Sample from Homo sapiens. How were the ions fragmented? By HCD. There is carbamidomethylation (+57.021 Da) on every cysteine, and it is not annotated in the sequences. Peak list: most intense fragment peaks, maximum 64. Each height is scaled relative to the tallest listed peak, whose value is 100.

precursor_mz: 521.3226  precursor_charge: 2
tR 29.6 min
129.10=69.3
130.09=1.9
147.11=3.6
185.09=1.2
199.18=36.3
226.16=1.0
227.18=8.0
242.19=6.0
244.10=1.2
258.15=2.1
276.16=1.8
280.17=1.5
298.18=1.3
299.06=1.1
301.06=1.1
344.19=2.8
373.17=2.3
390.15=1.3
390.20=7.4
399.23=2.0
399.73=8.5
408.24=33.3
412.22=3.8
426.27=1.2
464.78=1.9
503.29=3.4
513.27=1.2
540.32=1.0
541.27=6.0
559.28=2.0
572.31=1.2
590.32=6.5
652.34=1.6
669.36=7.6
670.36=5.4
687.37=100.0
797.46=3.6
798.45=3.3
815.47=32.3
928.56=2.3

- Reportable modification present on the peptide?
  No reportable modification.

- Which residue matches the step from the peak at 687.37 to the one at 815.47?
  The residue mass of lysine (K) is 128.09, which matches the gap of 128.10.

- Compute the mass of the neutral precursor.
  Mass (neutral) 1040.631 Da, computed as (m/z − 1.00728) × 2.

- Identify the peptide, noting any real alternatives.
  1. LIKPSINEK: high

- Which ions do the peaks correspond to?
  129.10	y1-H2O
130.09	y1-NH3
147.11	y1
185.09	PS internal
199.18	a2
226.16	KP internal
227.18	b2
242.19	IK internal
244.10	NE internal
258.15	y2-H2O
276.16	y2
280.17	PSI-H2O internal
298.18	PSI internal
344.19	y6 2+
373.17	y3-NH3
390.20	y3
399.23	y7-H2O 2+
399.73	y7-NH3 2+
408.24	y7 2+
412.22	PSIN internal
426.27	IKPS internal
464.78	y8 2+
503.29	y4
541.27	PSINE internal
572.31	y5-H2O
590.32	y5
669.36	y6-H2O
687.37	y6
797.46	y7-H2O
798.45	y7-NH3
815.47	y7
928.56	y8